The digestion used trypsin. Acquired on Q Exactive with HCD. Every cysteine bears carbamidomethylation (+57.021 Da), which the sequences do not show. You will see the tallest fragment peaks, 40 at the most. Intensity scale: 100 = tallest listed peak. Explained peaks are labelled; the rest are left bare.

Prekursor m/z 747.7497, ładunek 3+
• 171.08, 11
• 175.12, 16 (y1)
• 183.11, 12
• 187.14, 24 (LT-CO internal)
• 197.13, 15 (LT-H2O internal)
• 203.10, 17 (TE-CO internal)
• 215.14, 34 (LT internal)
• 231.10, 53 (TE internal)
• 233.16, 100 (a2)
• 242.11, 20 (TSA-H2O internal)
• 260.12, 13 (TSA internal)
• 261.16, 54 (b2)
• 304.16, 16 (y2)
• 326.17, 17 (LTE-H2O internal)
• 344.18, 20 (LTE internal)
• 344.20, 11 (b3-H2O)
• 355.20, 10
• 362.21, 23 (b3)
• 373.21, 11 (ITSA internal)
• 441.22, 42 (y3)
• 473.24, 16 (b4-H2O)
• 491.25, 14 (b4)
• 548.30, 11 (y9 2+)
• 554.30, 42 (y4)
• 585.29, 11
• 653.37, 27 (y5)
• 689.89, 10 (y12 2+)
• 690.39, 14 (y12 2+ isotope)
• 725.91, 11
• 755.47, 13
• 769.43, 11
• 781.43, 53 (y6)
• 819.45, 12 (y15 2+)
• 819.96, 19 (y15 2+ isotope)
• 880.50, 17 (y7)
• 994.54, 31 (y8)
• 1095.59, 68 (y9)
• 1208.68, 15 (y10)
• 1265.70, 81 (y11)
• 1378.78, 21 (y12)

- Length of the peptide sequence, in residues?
  Residue count: 20.

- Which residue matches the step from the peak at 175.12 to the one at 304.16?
  Difference 129.04, in line with glutamate (E) (residue mass 129.04).

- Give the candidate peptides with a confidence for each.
  FLTEITSALGLTNVQVLHER, probability 99%

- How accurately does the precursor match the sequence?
  Error in ppm: +4.8 (calculated m/z 747.7461).

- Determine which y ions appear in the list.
  y1, y2, y3, y4, y5, y6, y7, y8, y9, y10, y11, y12 and y15.